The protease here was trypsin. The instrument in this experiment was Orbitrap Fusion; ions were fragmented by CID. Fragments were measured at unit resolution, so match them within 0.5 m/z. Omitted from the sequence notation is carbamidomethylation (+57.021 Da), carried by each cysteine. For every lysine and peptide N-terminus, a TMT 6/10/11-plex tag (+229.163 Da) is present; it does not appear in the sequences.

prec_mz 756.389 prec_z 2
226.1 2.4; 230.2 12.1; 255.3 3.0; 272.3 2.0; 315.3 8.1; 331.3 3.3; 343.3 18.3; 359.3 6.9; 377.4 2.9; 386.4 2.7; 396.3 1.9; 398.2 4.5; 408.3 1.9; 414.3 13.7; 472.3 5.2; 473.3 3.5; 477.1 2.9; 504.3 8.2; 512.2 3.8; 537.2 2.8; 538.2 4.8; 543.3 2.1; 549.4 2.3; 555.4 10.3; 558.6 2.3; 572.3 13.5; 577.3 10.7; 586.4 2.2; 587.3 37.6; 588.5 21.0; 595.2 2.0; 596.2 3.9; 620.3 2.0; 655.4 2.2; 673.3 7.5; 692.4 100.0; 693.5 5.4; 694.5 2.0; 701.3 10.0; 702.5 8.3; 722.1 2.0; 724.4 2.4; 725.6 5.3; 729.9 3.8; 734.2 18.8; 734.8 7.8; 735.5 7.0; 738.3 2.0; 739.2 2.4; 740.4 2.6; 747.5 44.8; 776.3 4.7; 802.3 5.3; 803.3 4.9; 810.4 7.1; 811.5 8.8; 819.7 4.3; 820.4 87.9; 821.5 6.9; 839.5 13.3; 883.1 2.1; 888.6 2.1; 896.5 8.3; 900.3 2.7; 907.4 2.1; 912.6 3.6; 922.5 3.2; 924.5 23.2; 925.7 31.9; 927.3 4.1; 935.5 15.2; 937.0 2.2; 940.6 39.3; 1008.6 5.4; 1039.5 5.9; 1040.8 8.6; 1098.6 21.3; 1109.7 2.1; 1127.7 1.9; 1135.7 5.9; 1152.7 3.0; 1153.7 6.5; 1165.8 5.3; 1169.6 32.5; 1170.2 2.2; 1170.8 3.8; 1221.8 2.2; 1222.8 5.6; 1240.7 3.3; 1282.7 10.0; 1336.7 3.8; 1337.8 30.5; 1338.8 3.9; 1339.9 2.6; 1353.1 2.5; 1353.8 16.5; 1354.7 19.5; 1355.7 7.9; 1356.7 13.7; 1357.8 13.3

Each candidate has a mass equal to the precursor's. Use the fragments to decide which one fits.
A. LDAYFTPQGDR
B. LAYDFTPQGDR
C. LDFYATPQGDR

B, i.e. LAYDFTPQGDR.

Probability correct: 99%
Fragment matches: y2-H2O at 272.3 | a1 at 315.3 | b1 at 343.3 | a2 at 386.4 | b2-H2O at 396.3 | b2 at 414.3 | a3 at 549.4 | y5-NH3 at 555.4 | y5 at 572.3 | b3 at 577.3 | y6-H2O at 655.4 | b4 at 692.4 | b4 M+1 at 693.5 | precursor-H2O 2+ at 747.5 | a5 at 811.5 | y7 at 820.4 | b5 at 839.5 | b6-H2O at 922.5 | y8 at 935.5 | b6 at 940.6 | y9 at 1098.6 | b8 at 1165.8 | y10 at 1169.6 | b9 at 1222.8 | b10 at 1337.8 | b10 M+1 at 1338.8